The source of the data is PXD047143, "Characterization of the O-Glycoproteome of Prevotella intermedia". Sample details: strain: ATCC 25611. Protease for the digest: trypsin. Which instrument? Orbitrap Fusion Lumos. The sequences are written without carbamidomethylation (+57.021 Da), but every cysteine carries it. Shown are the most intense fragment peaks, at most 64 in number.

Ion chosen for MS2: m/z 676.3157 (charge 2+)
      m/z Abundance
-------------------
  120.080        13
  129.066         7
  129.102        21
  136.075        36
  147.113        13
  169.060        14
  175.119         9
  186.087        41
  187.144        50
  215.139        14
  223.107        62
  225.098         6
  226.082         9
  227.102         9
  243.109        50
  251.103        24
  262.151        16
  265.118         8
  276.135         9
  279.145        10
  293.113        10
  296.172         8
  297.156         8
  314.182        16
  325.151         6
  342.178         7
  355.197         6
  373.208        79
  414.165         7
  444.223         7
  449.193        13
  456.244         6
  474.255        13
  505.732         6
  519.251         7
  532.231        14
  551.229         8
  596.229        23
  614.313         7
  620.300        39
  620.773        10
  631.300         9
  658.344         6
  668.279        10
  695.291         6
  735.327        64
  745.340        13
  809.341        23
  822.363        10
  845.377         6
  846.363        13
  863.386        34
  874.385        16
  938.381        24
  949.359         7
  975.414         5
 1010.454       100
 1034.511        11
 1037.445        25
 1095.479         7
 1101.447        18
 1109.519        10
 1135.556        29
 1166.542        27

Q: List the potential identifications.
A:
- GQGVFQN[Deamidated]TQESR - 0.99

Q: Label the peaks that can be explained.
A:
1010.45,y_8
735.33,y_6
243.11,b_3
186.09,b_2
620.30,y_5
863.39,y_7
1166.54,y_10
262.15,y_2
314.18,a_4
169.06,b_2-17
846.36,y_7-17
120.08,Imm-F
1109.52,y_9
175.12,y_1
226.08,b_3-17
342.18,b_4
519.25,y_4
505.73,y_8^2
225.10,b_3-18
845.38,y_7-18
325.15,b_4-17

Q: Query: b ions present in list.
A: b2, b3 and b4.

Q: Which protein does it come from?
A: M23 family peptidase (CTM62_11180, A0A2D3L9V5), residues 184 to 195 (not unique: other genes encoding it, 11).

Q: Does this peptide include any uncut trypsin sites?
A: No site was missed.